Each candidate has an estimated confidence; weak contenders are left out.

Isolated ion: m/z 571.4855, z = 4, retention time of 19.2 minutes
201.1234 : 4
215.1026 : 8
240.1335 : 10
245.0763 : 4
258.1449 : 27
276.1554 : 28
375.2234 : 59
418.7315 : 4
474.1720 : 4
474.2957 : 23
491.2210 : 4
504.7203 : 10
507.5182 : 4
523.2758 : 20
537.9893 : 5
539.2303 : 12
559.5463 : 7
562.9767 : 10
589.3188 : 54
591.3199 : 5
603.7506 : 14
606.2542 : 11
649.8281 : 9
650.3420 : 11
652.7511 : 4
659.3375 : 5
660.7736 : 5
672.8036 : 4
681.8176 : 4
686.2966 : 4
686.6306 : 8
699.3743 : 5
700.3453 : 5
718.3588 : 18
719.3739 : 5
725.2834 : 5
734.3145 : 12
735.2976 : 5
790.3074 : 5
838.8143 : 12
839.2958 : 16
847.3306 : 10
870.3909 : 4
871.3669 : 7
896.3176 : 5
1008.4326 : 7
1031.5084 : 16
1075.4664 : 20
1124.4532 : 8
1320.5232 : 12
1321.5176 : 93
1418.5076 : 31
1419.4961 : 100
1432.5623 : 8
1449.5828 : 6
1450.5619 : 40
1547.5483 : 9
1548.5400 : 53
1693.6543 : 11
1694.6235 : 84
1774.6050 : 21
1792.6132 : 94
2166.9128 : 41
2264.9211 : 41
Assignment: QDLEHQHHS[+79.9663]EDEEDVVEK, probability 0.90
Chemical formula: C90H136N27O41P; Theoretical neutral mass: 2281.9125 Da; Mass error: +0.2 ppm; Intensity explained: 65%; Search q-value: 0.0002; Source protein: Rho GTPase-activating protein 27-like (LOC113111973, A0A6P6QIM2); Protein positions: 680-697; Neutral mass: 2281.913 Da; Order not fixed by the main ion series: Q1-E10, D11-E12, E17-K18
Interpreted peaks: 276.1554 [y2], 375.2234 [y3], 474.2957 [y4], 589.3188 [y5], 718.3588 [y6], 1321.5176 [b10], 1694.6235 [b13], 258.1449 [y2-H2O], 700.3453 [y6-H2O], 606.2542 [b5-NH3], 734.3145 [b6-NH3], 870.3909 [b7-H2O], 871.3669 [b7-NH3], 1008.4326 [b8-NH3], 504.7203 [b8-NH3^2], 652.7511 [b10-NH3^2], 1418.5076 [b11-H2O], 1419.4961 [b11-NH3], 1547.5483 [b12-H2O], 1548.5400 [b12-NH3], 838.8143 [b13-H2O^2], 839.2958 [b13-NH3^2], 1792.6132 [b14-NH3], 896.3176 [b14-H2O^2], 215.1026 [DV internal], 245.0763 [ED internal]

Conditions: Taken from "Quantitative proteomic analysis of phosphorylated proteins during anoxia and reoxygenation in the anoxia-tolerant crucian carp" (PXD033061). The sample was taken from Carassius carassius. Proteins were cut into peptides with trypsin. Data acquired on Q Exactive.